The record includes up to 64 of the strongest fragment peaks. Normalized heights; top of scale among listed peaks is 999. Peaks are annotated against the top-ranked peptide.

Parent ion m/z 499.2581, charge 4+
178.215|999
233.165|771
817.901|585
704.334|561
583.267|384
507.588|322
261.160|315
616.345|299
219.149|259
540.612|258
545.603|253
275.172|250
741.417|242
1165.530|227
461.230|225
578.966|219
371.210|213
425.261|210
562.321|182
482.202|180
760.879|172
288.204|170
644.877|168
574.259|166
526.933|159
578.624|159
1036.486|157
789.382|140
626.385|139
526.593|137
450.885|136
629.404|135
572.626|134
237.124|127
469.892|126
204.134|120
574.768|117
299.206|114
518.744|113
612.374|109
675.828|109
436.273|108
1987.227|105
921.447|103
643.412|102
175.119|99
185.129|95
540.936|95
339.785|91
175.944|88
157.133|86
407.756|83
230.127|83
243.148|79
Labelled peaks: y(1) 175.119, a(2) 233.165, b(2)-H2O 243.148, b(2) 261.160, y(2) 288.204, y(3) 425.261, y(7)^2+ 461.230, y(10)^3+ 469.892, y(11)^3+ 507.588, y(8)^2+ 518.744, y(12)^3+ 526.593, y(12)^3+ isotope 526.933, y(13)^3+ 545.603, y(4) 562.321, y(9)-H2O^2+ 574.259, y(14)^3+ 578.624, y(9)^2+ 583.267, y(10)^2+ 704.334, y(11)^2+ 760.879, y(12)^2+ 789.382, y(13)^2+ 817.901, y(7) 921.447, y(8) 1036.486, y(9) 1165.530
Proposed peptide: IFVGGIK(+114.04)EDTEEHHLR 50% / LFVGGIK(+114.04)EDTEEHHLR 50%
I/L variants: identical fragment masses.

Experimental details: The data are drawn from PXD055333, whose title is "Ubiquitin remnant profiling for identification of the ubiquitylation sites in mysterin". Origin (species): Homo sapiens. Recorded for this sample: strain: HEK293T; material: cells; extract: K-ε-GG ubiquitin remnant peptide enrichment. Digestion: trypsin. Tandem mass spectra were obtained on Orbitrap Fusion Lumos by means of HCD fragmentation.